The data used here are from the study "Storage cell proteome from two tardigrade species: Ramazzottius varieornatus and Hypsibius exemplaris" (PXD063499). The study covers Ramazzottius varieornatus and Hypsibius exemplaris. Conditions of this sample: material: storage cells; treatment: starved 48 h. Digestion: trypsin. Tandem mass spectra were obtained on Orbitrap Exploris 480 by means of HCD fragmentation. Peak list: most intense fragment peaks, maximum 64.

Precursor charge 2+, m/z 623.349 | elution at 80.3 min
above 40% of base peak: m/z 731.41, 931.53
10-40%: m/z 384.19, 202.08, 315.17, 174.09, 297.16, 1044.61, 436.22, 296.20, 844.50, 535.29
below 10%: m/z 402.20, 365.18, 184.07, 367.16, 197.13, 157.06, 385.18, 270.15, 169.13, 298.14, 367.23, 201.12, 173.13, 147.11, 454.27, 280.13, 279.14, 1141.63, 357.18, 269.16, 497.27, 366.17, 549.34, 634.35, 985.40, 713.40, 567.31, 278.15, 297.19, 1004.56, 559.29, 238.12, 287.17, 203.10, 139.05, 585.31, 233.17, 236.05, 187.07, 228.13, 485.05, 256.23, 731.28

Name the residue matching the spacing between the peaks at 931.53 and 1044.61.
The residue matching the gap of 113.08 is leucine or isoleucine (L/I), residue mass 113.08.

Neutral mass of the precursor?
1244.683 Da, calculated as (m/z − 1.00728) × 2.

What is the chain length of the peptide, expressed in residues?
Length: 12 residues.

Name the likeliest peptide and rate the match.
NSLSIPVVASMK (prob. 99%)

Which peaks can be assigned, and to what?
147.11 [y1 +K], 278.15 [y2 +M], 365.18 [y3 +S], 436.22 [y4 +A], 535.29 [y5 +V], 634.35 [y6 +V], 731.41 [y7 +P], 844.50 [y8 +I], 931.53 [y9 +S], 1044.61 [y10 +L], 202.08 [b2 +NS], 315.17 [b3 +L], 402.20 [b4 +S], 713.40 [y7-H2O], 184.07 [b2-H2O], 297.16 [b3-H2O], 298.14 [b3-NH3], 384.19 [b4-H2O], 497.27 [b5-H2O], 174.09 [a2], 287.17 [a3], 169.13 [int. PV-CO], 173.13 [int. SL-CO], 197.13 [int. PV], 201.12 [int. SL], 296.20 [int. PVV], 367.23 [int. PVVA], 454.27 [int. PVVAS], 585.31 [int. PVVASM]

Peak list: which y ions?
y1, y2, y3, y4, y5, y6, y7, y8, y9 and y10.